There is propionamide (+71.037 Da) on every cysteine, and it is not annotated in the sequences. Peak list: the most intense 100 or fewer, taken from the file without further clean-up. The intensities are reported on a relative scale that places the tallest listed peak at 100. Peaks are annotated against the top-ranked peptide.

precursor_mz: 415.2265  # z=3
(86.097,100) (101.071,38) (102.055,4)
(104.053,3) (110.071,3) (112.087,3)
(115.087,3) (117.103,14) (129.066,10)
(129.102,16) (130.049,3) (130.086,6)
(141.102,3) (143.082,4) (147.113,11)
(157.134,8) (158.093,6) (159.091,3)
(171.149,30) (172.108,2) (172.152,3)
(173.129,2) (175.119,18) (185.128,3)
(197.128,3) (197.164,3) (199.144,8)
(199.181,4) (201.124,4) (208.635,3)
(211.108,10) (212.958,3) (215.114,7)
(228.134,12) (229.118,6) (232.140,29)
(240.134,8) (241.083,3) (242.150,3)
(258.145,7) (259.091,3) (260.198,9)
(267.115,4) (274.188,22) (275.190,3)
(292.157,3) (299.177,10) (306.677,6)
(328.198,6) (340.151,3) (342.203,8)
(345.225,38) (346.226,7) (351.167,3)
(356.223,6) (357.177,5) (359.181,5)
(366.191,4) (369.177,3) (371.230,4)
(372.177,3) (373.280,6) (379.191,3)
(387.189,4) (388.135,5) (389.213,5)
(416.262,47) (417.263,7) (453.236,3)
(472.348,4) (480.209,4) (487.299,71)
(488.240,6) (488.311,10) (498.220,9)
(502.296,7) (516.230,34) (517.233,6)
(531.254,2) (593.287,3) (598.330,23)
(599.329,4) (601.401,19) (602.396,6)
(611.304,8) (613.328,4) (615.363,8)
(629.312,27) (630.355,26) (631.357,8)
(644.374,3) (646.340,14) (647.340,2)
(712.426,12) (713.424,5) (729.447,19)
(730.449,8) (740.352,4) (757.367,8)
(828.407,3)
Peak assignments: 175.119 y1 +R, 232.140 y2 +G, 345.225 y3 +L, 208.635 y4(2+) +A, 487.299 y5 +A, 615.363 y6 +Q, 258.145 b2 +KE, 387.189 b3 +E, 516.230 b4 +E, 629.312 b5 +L, 757.367 b6 +Q, 379.191 b6(2+), 828.407 b7 +A, 158.093 y1-NH3, 215.114 y2-NH3, 328.198 y3-NH3, 598.330 y6-NH3, 240.134 b2-H2O, 369.177 b3-H2O, 498.220 b4-H2O, 611.304 b5-H2O, 740.352 b6-NH3, 115.087 internal AA-CO, 143.082 internal AA, 157.134 internal AL-CO, 185.128 internal AL, 241.083 internal EE-H2O, 242.150 internal LQ, 259.091 internal EE, 372.177 internal EEL, 388.135 internal EEE, 86.097 L/I immonium, 101.071 Q immonium, 102.055 E immonium, 112.087 R-NH3 immonium, 346.226 y3 iso1, 517.233 b4 iso1, 599.329 y6-NH3 iso1
Sequence: KEEELQAALGR
Confidence: near certain, 99%
Mods: none; Monoisotopic mass: 1242.6568 Da; Precursor error: +0.7 ppm; Backbone bonds with an ion: 9 of 10; From protein: Myosin-11 (MYH11, A0A3Q1LWN6); Location: 1095-1105; Protein's organism: Bos taurus; Observed mass: 1242.658 Da; Residues the ladder does not order: K1-E2

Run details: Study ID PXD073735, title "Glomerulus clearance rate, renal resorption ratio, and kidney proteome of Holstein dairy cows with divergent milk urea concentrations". Sample organism: Bos taurus. Sample details: strain: German Holstein; material: kidney cortex and medulla; medium: total mixed ration, 15% crude protein. Protease for the digest: trypsin. Note that the instrument was Q Exactive HF.